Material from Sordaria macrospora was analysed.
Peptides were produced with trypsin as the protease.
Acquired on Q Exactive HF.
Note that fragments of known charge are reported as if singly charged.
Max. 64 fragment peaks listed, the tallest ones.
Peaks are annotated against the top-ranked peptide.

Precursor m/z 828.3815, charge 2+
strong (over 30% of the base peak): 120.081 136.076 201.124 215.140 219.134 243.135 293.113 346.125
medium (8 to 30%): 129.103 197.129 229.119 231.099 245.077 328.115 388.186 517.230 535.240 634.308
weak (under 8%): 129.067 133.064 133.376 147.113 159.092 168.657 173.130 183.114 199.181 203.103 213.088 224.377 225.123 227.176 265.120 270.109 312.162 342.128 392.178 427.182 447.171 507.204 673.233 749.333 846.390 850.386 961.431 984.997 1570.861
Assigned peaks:
219.134,y2 +LS
243.135,b2 +EI
535.240,b4 +YE
634.308,b5 +V
749.333,b6 +D
850.386,b7 +T
201.124,y2-H2O
225.123,b2-H2O
388.186,b3-H2O
517.230,b4-H2O
215.140,a2
199.181,internal IL-CO
203.103,internal TE-CO
213.088,internal TE-H2O
227.176,internal IL
229.119,internal EV
231.099,internal TE
245.077,internal ED
265.120,internal YE-CO
293.113,internal YE
328.115,internal DTE-H2O
346.125,internal DTE
447.171,internal DTET
136.076,Y immonium
Interpretation: EIYEVDTETEDILS, fairly confident
Formula: C71H110N14O31; Precursor mass error: +1.4 ppm; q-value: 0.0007; Organism: Sordaria macrospora; Observed mass: 1654.748 Da; Order not fixed by the main ion series: E1-I2, Y3-E4, E8-I12, L13-S14